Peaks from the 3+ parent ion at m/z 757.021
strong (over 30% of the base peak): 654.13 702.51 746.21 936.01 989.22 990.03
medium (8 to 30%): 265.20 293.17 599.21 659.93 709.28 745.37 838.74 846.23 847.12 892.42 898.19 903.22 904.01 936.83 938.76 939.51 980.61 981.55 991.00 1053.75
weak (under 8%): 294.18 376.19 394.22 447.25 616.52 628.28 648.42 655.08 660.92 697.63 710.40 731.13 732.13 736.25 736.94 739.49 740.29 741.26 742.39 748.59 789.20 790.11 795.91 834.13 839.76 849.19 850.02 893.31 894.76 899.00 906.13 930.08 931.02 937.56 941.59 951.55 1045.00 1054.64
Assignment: YETANNNGVAHFLEHMFFK
Estimated confidence: confident, 99%
Modifications: none
Chemical formula: C104H145N27O29S
Calculated monoisotopic mass: 2268.0422 Da
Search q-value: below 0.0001
Order not shown by the fragments: G8-V9, A10-F12, L13-E14, H15-K19
Interpreted peaks:
ion	m/z
y5	709.28
y7	951.55
y10(2+)	654.13
y12(2+)	732.13
y15(2+)	903.22
y16(2+)	938.76
y17(2+)	989.22
y18(2+)	1053.75
b2	293.17
b3	394.22
b3-18	376.19
b4-18	447.25
a2	265.20
b12(2+) or y17(3+)	659.93
y14(2+) or b8-18	846.23
y5 isotope	710.40

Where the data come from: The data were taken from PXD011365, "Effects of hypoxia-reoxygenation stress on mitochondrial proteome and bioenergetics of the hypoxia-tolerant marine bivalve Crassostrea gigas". The material is from Magallana gigas. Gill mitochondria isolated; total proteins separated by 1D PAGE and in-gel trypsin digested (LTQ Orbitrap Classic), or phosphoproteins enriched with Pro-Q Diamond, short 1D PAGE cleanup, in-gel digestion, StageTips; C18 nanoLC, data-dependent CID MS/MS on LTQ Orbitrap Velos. Sample conditions: material: gill mitochondria; extract: phosphoprotein-enriched mitochondrial proteins. Proteolysis: trypsin. Fragment tolerance: 0.5 m/z.